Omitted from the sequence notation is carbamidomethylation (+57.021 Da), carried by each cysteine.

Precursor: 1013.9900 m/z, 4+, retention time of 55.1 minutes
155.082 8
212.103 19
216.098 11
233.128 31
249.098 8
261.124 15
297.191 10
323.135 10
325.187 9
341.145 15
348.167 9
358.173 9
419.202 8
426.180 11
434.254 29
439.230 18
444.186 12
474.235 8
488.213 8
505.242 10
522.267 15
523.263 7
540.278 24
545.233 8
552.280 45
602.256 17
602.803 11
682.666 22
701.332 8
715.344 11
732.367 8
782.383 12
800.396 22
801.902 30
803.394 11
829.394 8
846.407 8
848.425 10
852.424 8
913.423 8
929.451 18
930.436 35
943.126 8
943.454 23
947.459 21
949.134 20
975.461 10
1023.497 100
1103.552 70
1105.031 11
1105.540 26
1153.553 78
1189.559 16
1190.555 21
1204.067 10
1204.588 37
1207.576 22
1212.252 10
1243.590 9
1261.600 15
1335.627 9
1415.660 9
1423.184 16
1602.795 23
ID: QTQFGGLNTPYPGGLNTPYPGGMTPGLMTPGTGELDMRK isolated at M+1 (highly likely)
Protein match: Pre-mRNA-processing factor 6 (PRPF6, O94906) | Measured neutral mass: 4051.931 Da (M+1 peak)
Identified fragments: 434.254 [y3]; 848.425 [y7]; 1103.552 [y10]; 552.280 [y10++]; 1204.588 [y11]; 602.803 [y11++]; 1335.627 [y12]; 1602.795 [y15]; 801.902 [y15++]; 852.424 [y16++]; 1023.497 [y20++]; 682.666 [y20+++]; 1105.031 [y21++]; 1153.553 [y22++]; 1204.067 [y23++]; 1423.184 [y28++]; 949.134 [y28+++]; 358.173 [b3]; 505.242 [b4]; 732.367 [b7]; 846.407 [b8]; 947.459 [b9]; 1207.576 [b11]; 212.103 [b2-H2O]; 341.145 [b3-NH3]; 488.213 [b4-NH3]; 545.233 [b5-NH3]; 602.256 [b6-NH3]; 715.344 [b7-NH3]; 829.394 [b8-NH3]; 929.451 [b9-H2O]; 930.436 [b9-NH3]; 1189.559 [b11-H2O]; 1190.555 [b11-NH3]; 155.082 [int(PG)]; 216.098 [int(NT)]; 233.128 [int(PY-CO)]; 261.124 [int(PY)]; 325.187 [int(PGGL)]; 439.230 [int(PGGLN)]; 540.278 [int(PGGLNT)]; 1105.540 [y21++ isotope]

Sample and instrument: Source species: Homo sapiens. Digestion was done with trypsin. Precursors were fragmented using HCD.